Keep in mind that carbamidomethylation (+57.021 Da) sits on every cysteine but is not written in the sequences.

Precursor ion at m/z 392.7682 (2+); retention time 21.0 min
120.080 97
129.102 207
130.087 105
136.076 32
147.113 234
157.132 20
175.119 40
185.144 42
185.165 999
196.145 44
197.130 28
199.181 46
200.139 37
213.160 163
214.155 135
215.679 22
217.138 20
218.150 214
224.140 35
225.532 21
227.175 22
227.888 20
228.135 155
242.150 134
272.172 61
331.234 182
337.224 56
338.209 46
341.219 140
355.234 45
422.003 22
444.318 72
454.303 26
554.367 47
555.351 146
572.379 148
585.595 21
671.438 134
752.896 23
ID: IVQIIAK
Certainty: very high, 99%
Modified residues: none
Matched intensity: 79%
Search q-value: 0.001
Protein match: CUB and zona pellucida like domains 1 (CUZD1, A0A8V0X6T3)
Residues: 352-358
Protein's organism: Gallus gallus
Neutral mass: 783.522 Da
Order not shown by the fragments: I1-V2
Marked peaks: y_1-H2O at 129.10; y_1-NH3 at 130.09; y_1 at 147.11; a_2 at 185.17; internal II-CO at 199.18; y_2-H2O at 200.14; b_2 at 213.16; internal QI-CO at 214.16; y_2 at 218.15; internal II at 227.18; internal VQ at 228.14; internal QI at 242.15; y_3 at 331.23; b_3 at 341.22; internal QII at 355.23; y_4 at 444.32; b_4 at 454.30; y_5-NH3 at 555.35; y_5 at 572.38

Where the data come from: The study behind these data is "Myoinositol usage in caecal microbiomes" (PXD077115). Material from Gallus gallus was analysed. Conditions of this sample: material: enrichment culture cell pellet from caecal digesta; treatment: 13C-labelled myo-inositol, 1 mM; dose: 1 mM; time: 8 hour incubation; medium: anaerobic minimal medium, 39 °C. Enzymatic digestion was performed using trypsin. Instrument used: Q Exactive HF. Fragmentation used: HCD.